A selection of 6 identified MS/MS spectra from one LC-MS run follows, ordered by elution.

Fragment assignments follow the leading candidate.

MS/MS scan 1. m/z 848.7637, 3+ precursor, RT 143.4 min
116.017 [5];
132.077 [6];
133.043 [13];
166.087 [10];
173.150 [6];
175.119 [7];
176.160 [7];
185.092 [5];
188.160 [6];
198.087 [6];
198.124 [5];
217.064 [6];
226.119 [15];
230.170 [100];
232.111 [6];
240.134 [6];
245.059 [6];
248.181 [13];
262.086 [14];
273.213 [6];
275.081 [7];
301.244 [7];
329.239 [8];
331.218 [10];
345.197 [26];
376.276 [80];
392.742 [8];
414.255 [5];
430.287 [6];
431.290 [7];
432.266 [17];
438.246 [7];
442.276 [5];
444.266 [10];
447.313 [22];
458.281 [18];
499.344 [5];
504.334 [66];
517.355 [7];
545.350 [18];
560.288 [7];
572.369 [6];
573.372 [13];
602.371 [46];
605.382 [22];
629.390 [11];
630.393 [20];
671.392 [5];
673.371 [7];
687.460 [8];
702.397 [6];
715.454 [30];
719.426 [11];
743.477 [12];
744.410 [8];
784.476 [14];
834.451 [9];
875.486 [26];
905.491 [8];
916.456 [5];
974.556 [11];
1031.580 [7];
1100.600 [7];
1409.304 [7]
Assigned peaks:
m/z 376.276: y1+ +K[TMT6plex]
m/z 447.313: y2+ +A
m/z 504.334: y3+ +G
m/z 605.382: y4+ +T
m/z 719.426: y5+ +N
m/z 834.451: y6+ +D
m/z 905.491: y7+ +A
m/z 331.218: b1+ +[TMT6plex]-T
m/z 432.266: b2+ +T
m/z 545.350: b3+ +L
m/z 602.371: b4+ +G
m/z 715.454: b5+ +L
m/z 875.486: b6+ +C[Carbamidomethyl]
m/z 974.556: b7+ +V
m/z 1031.580: b8+ +G
m/z 430.287: y2-NH3+
m/z 702.397: y5-NH3+
m/z 414.255: b2-H2O+
m/z 1100.600: b9-H2O+
m/z 517.355: a3+
m/z 687.460: a5+
m/z 262.086: int(M[Oxidation]N)
m/z 275.081: int(NC[Carbamidomethyl])
m/z 133.043: immonium C(cam)
m/z 230.170: whole tag
Potential peptides:
* [TMT6plex]-TTLGLC[Carbamidomethyl]VGSVM[Oxidation]NC[Carbamidomethyl]ADNTGAK[TMT6plex] with an M+1 precursor (near certain, 99%)
PTMs: a TMT 6/10/11-plex tag on the N-terminus, carbamidomethylation on C6, oxidation on M11, carbamidomethylation on C13 and a TMT 6/10/11-plex tag on K20
Cleavages seen: 15 of 19
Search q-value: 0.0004

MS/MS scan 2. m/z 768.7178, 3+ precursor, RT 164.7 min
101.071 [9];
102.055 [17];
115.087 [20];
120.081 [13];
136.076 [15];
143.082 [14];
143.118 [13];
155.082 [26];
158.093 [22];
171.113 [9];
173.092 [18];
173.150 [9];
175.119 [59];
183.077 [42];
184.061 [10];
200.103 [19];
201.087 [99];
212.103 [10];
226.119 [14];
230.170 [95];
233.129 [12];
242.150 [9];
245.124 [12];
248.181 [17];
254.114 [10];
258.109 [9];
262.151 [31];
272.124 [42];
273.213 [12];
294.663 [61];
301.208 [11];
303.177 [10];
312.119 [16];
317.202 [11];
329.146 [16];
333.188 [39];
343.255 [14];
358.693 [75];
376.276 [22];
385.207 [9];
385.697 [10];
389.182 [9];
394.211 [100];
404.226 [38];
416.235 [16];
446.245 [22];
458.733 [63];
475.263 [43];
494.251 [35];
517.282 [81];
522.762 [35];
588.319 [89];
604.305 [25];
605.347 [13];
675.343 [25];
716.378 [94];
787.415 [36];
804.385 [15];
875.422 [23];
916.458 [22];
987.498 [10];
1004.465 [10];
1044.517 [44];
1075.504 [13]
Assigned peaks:
m/z 175.119: y1+ +R
m/z 262.151: y2+ +S
m/z 333.188: y3+ +A
m/z 404.226: y4+ +A
m/z 475.263: y5+ +A
m/z 604.305: y6+ +E
m/z 675.343: y7+ +A
m/z 804.385: y8+ +E
m/z 875.422: y9+ +A
m/z 1004.465: y10+ +E
m/z 1075.504: y11+ +A
m/z 317.202: b1+ +[TMT6plex]-S
m/z 446.245: b2+ +E
m/z 517.282: b3+ +A
m/z 588.319: b4+ +A
m/z 716.378: b5+ +Q
m/z 787.415: b6+ +A
m/z 916.458: b7+ +E
m/z 987.498: b8+ +A
m/z 1044.517: b9+ +G
m/z 158.093: y1-NH3+
m/z 245.124: y2-NH3+
m/z 115.087: int(AA-CO)
m/z 143.082: int(AA)
m/z 143.118: int(GL-CO)
m/z 171.113: int(GL)
m/z 173.092: int(EA-CO)
m/z 183.077: int(EA-H2O)
m/z 200.103: int(AQ)
m/z 201.087: int(EA)
m/z 242.150: int(AGL)
m/z 254.114: int(EAA-H2O)
m/z 258.109: int(EAG)
m/z 272.124: int(EAA)
m/z 329.146: int(QAE)
m/z 385.207: int(LAAE)
m/z 101.071: immonium Q
m/z 102.055: immonium E
m/z 230.170: whole tag
Potential peptides:
* [TMT6plex]-SEAAQAEAGLAAEAEAEAAASR with an M+1 precursor (near certain, 99%)
PTMs: a TMT 6/10/11-plex tag on the N-terminus
Cleavages seen: 20 of 21
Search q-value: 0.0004

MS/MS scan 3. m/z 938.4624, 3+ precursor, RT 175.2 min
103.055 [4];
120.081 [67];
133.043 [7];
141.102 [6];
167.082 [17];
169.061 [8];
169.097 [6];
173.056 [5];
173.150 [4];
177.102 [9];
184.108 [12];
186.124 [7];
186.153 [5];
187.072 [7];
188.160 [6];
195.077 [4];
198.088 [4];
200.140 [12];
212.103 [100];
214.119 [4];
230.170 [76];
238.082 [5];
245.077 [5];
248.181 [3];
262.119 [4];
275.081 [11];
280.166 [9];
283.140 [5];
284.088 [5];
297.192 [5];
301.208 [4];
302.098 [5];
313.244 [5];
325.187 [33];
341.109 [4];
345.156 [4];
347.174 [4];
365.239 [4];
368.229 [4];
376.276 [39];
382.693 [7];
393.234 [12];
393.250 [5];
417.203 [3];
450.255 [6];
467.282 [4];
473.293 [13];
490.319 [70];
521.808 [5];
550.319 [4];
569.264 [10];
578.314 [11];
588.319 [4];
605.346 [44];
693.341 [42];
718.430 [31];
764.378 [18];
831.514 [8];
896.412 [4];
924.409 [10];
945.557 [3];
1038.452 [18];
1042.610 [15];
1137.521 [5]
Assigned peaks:
m/z 376.276: y1+ +K[TMT6plex]
m/z 490.319: y2+ +N
m/z 605.346: y3+ +D
m/z 718.430: y4+ +L
m/z 831.514: y5+ +I
m/z 945.557: y6+ +N
m/z 1042.610: y7+ +P
m/z 521.808: y7++
m/z 393.234: b1+ +[TMT6plex]-Y
m/z 450.255: b2+ +G
m/z 578.314: b3+ +Q
m/z 693.341: b4+ +D
m/z 764.378: b5+ +A
m/z 924.409: b6+ +C[Carbamidomethyl]
m/z 1038.452: b7+ +N
m/z 1137.521: b8+ +V
m/z 473.293: y2-NH3+
m/z 588.319: y3-NH3+
m/z 365.239: a1+
m/z 550.319: a3+
m/z 896.412: a6+
m/z 141.102: int(AP-CO)
m/z 169.097: int(AP)
m/z 173.056: int(GD)
m/z 184.108: int(PN-CO)
m/z 186.124: int(NV-CO)
m/z 187.072: int(DA)
m/z 212.103: int(PN)
m/z 214.119: int(NV)
m/z 245.077: int(DE)
m/z 262.119: int(GGF)
m/z 275.081: int(C[Carbamidomethyl]N)
m/z 283.140: int(APN)
m/z 284.088: int(GDE-H2O)
m/z 302.098: int(GDE)
m/z 325.187: int(PNI)
m/z 120.081: immonium F
m/z 133.043: immonium C(cam)
m/z 230.170: whole tag
Potential peptides:
* [TMT6plex]-YGQDAC[Carbamidomethyl]NVGDEGGFAPNILDNK[TMT6plex] with an M+1 precursor (near certain, 99%)
PTMs: a TMT 6/10/11-plex tag on the N-terminus, carbamidomethylation on C6 and a TMT 6/10/11-plex tag on K22
Cleavages seen: 15 of 21
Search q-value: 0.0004

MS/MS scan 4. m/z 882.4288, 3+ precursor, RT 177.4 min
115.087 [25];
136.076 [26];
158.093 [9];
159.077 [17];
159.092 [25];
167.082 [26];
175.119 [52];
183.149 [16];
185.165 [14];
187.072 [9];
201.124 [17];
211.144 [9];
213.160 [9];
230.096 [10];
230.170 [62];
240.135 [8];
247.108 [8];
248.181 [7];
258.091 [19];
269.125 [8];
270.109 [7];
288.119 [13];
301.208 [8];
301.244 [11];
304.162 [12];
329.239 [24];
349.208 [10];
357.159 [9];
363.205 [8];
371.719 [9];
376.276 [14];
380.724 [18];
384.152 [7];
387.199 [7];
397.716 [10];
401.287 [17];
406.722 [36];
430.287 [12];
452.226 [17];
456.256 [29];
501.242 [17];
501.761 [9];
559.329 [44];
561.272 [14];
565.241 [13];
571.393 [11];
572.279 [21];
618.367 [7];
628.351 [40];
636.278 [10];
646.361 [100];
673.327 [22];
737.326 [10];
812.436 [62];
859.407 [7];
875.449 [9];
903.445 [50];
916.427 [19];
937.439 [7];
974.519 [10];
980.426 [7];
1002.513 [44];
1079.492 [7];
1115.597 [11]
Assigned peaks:
m/z 175.119: y1+ +R
m/z 304.162: y2+ +E
m/z 565.241: y4+ +NM[Oxidation]
m/z 636.278: y5+ +A
m/z 737.326: y6+ +T
m/z 980.426: y8+ +GW
m/z 329.239: b1+ +[TMT6plex]-V
m/z 430.287: b2+ +T
m/z 559.329: b3+ +E
m/z 646.361: b4+ +S
m/z 903.445: b6+ +PC[Carbamidomethyl]
m/z 1002.513: b7+ +V
m/z 1115.597: b8+ +L
m/z 158.093: y1-NH3+
m/z 387.199: y3-CH4SO+
m/z 501.242: y4-CH4SO+
m/z 572.279: y5-CH4SO+
m/z 673.327: y6-CH4SO+
m/z 859.407: y7-CH4SO+
m/z 916.427: y8-CH4SO+
m/z 1079.492: y9-CH4SO+
m/z 628.351: b4-H2O+
m/z 301.244: a1+
m/z 618.367: a4+
m/z 875.449: a6+
m/z 974.519: a7+
m/z 159.077: int(TG)
m/z 185.165: int(VL-CO)
m/z 187.072: int(GE)
m/z 201.124: int(VT)
m/z 213.160: int(VL)
m/z 230.096: int(PC[Carbamidomethyl]-CO)
m/z 258.091: int(PC[Carbamidomethyl])
m/z 270.109: int(TGE-H2O)
m/z 288.119: int(TGE)
m/z 357.159: int(PC[Carbamidomethyl]V)
m/z 136.076: immonium Y
m/z 159.092: immonium W
m/z 230.170: whole tag
Potential peptides:
* [TMT6plex]-VTESPC[Carbamidomethyl]VLVTGEYGWTANM[Oxidation]ER with an M+1 precursor (near certain, 99%)
PTMs: a TMT 6/10/11-plex tag on the N-terminus, carbamidomethylation on C6 and oxidation on M19
Cleavages seen: 13 of 20
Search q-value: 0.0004

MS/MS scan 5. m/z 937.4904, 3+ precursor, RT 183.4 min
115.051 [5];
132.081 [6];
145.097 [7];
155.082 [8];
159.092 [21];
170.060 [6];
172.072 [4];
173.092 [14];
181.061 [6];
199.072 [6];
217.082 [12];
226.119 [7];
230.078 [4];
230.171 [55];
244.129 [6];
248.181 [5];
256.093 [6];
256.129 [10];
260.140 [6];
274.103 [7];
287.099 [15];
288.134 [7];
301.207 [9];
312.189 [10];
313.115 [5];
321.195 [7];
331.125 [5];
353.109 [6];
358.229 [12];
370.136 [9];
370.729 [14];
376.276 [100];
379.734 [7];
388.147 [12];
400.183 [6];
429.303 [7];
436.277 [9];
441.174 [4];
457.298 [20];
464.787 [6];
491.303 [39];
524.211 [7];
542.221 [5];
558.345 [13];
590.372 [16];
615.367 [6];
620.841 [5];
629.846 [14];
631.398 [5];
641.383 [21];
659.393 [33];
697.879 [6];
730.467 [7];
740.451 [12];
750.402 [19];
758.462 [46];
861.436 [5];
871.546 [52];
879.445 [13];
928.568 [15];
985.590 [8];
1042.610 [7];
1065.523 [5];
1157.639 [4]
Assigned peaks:
m/z 376.276: y1+ +K[TMT6plex]
m/z 491.303: y2+ +D
m/z 590.372: y3+ +V
m/z 750.402: y4+ +C[Carbamidomethyl]
m/z 879.445: y5+ +E
m/z 1065.523: y6+ +W
m/z 301.207: b1+ +[TMT6plex]-A
m/z 358.229: b2+ +G
m/z 457.298: b3+ +V
m/z 558.345: b4+ +T
m/z 659.393: b5+ +T
m/z 758.462: b6+ +V
m/z 871.546: b7+ +I
m/z 928.568: b8+ +G
m/z 985.590: b9+ +G
m/z 1042.610: b10+ +G
m/z 1157.639: b11+ +D
m/z 861.436: y5-H2O+
m/z 641.383: b5-H2O+
m/z 740.451: b6-H2O+
m/z 429.303: a3+
m/z 631.398: a5+
m/z 730.467: a6+
m/z 115.051: int(GG)
m/z 145.097: int(TA-CO)
m/z 155.082: int(TA-H2O)
m/z 172.072: int(GGG)
m/z 173.092: int(TA)
m/z 199.072: int(DT-H2O)
m/z 217.082: int(DT)
m/z 226.119: int(ATA-H2O)
m/z 230.078: int(GGD)
m/z 244.129: int(ATA)
m/z 256.093: int(GDT-H2O)
m/z 260.140: int(TW-CO)
m/z 274.103: int(GDT)
m/z 287.099: int(GGGD)
m/z 288.134: int(TW)
m/z 331.125: int(GGDT)
m/z 159.092: immonium W
m/z 230.171: whole tag
Potential peptides:
* [TMT6plex]-AGVTTVIGGGDTATAAATWEC[Carbamidomethyl]VDK[TMT6plex] with an M+1 precursor (near certain, 99%)
PTMs: a TMT 6/10/11-plex tag on the N-terminus, carbamidomethylation on C21 and a TMT 6/10/11-plex tag on K24
Cleavages seen: 17 of 23
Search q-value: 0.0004

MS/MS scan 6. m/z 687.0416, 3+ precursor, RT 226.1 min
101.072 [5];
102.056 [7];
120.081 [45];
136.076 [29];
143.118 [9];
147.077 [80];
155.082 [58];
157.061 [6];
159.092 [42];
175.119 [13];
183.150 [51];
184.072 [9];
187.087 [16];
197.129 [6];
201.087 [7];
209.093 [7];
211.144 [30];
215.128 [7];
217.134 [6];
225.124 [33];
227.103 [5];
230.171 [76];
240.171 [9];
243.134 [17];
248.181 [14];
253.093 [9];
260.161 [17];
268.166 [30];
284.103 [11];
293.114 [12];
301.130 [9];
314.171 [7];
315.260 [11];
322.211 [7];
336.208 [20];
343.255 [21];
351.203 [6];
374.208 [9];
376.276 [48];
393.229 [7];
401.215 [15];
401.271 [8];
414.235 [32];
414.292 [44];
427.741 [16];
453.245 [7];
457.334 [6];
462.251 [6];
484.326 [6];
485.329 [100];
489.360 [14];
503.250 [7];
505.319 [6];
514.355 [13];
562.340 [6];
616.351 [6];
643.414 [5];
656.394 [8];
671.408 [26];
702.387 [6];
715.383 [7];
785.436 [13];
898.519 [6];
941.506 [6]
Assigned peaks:
m/z 147.077: y1+ +Q
m/z 260.161: y2+ +L
m/z 414.235: y4+ +PG
m/z 343.255: b1+ +[TMT6plex]-I
m/z 414.292: b2+ +A
m/z 485.329: b3+ +A
m/z 671.408: b4+ +W
m/z 243.134: y2-NH3+
m/z 941.506: b7-H2O+
m/z 315.260: a1+
m/z 457.334: a3+
m/z 643.414: a4+
m/z 268.166: int(PGL)
m/z 374.208: int(PIY)
m/z 503.250: int(PIYE)
m/z 101.072: immonium Q
m/z 102.056: immonium E
m/z 136.076: immonium Y
m/z 159.092: immonium W
m/z 230.171: whole tag
Potential peptides:
* [TMT6plex]-IAAWNSSALPIYEPGLQ (near certain, 99%)
PTMs: a TMT 6/10/11-plex tag on the N-terminus
Cleavages seen: 7 of 16
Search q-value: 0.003

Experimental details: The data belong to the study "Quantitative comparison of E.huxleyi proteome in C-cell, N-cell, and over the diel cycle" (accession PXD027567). Sample: Emiliania huxleyi. Quantitative TMT proteomics of whole-cell Emiliania huxleyi proteome over a 24 hour light/dark cycle, and comparing calcifying C-cells with non-calcifying N-cells. The design samples time points across the diel cycle. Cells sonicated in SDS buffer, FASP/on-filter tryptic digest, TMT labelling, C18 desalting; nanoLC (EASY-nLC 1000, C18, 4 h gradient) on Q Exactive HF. The enzyme used for digestion was trypsin. The measurements used Q Exactive HF as the mass spectrometer and HCD for fragmentation.